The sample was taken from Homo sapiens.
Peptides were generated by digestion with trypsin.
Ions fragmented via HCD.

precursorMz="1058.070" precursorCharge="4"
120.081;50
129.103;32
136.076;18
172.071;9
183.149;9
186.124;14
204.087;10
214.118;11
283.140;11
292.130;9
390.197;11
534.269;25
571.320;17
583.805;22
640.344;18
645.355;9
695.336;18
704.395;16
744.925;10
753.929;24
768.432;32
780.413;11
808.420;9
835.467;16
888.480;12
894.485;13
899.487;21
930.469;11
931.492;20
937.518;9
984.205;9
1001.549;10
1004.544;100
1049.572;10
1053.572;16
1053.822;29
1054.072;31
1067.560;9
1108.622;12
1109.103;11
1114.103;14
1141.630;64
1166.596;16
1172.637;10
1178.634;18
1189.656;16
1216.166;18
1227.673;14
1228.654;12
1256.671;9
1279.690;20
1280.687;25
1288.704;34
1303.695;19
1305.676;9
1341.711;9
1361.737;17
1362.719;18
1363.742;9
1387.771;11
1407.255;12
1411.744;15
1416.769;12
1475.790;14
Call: KGIYSFSFHVIKVYQSQTIQ[Deamidated]VNLMLNGKPVISAFAGDK - tentative, 45%; alternatively KGIYSFSFHVIKVYQSQTIQVN[Deamidated]LMLNGKPVISAFAGDK - speculative, 30%; alternatively KGIYSFSFHVIKVYQSQ[Deamidated]TIQVNLMLNGKPVISAFAGDK - speculative, 10%; alternatively KGIYSFSFHVIKVYQSQTIQVNLMLNGKPVISAFAGDK selected as M+1 - speculative, 5%
Observed mass: 4228.251 Da
Ion assignments (best match): {"1004.54": "y10", "120.08": "imm. F", "129.10": "y1-H2O", "1054.07": "parent-NH3^4+ isotope", "1053.82": "parent-NH3^4+", "1280.69": "y24^2+", "534.27": "b9^2+", "753.93": "b13^2+", "583.81": "b10^2+", "899.49": "b15^2+", "1279.69": "b11", "1303.70": "y13", "1178.63": "b20^2+", "136.08": "imm. Y", "695.34": "y7", "640.34": "b11^2+", "1361.74": "b37^3+", "1053.57": "parent-H2O^4+", "1189.66": "y12", "835.47": "b14^2+", "704.40": "b12^2+", "1166.60": "b10", "1411.74": "y26^2+", "1114.10": "b19^2+", "186.12": "b2", "1227.67": "y33^3+", "1475.79": "y27^2+", "1407.26": "b24^2+", "1416.77": "y14", "1109.10": "y21^2+", "390.20": "y4", "214.12": "int(VN)", "930.47": "b8", "744.93": "b13-H2O^2+", "1049.57": "y20-H2O^2+", "1172.64": "y12-NH3", "1256.67": "y34^3+", "292.13": "int(YQ)", "172.07": "int(NG)", "808.42": "y8", "937.52": "y18^2+", "984.21": "y27^3+", "1341.71": "b23^2+"}